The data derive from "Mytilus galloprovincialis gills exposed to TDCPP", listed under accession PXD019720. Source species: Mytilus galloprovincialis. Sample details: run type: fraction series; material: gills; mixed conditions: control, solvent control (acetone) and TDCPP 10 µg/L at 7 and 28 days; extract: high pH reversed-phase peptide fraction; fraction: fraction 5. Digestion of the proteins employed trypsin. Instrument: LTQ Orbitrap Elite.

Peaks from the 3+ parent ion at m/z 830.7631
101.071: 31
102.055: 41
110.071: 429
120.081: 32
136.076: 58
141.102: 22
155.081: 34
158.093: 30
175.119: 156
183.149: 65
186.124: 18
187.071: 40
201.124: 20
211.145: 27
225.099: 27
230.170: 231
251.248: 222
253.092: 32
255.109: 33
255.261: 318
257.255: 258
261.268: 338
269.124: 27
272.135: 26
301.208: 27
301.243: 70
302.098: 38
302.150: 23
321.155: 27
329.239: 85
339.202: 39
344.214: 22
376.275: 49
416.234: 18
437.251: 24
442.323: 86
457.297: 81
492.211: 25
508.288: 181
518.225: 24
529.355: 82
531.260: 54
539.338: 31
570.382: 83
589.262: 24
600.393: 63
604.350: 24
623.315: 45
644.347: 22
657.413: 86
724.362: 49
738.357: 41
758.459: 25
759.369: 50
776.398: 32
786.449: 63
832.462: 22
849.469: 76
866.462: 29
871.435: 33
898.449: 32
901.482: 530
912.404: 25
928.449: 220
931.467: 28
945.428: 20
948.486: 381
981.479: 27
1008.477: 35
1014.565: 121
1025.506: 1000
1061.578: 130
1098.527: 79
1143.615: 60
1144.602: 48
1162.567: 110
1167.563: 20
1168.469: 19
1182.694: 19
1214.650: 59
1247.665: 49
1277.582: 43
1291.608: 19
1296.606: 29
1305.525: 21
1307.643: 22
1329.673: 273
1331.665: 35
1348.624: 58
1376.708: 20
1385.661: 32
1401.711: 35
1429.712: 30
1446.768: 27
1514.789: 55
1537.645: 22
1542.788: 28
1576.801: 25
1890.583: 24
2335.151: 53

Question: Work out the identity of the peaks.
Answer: 101.071 is Imm-Q; 102.055 is Imm-E; 136.076 is Imm-Y; 158.093 is y1-NH3; 175.119 is y1; 230.170 is cleaved tag; 272.135 is y2-NH3; 301.208 is b1; 416.234 is b2; 531.260 is b3; 644.347 is b4; 738.357 is y6; 759.369 is b5; 866.462 is y15^2; 898.449 is b6-NH3; 931.467 is y8-NH3; 948.486 is y8; 1061.578 is y9; 1098.527 is b8-NH3; 1143.615 is y10-NH3; 1247.665 is y11; 1401.711 is a11; 1429.712 is b11; 1446.768 is y13; 1542.788 is b12

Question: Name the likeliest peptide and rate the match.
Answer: (tmt)-ADDLDREAQSVIPLQYGTNR - almost certain, 99%

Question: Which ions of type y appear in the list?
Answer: y1, y6, y8, y9, y11, y13 and y15.

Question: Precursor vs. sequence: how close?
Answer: Theory gives m/z 830.7644; the error is then -1.5 ppm.

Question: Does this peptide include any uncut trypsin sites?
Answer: Missed cleavages: 1; C-terminal to R6.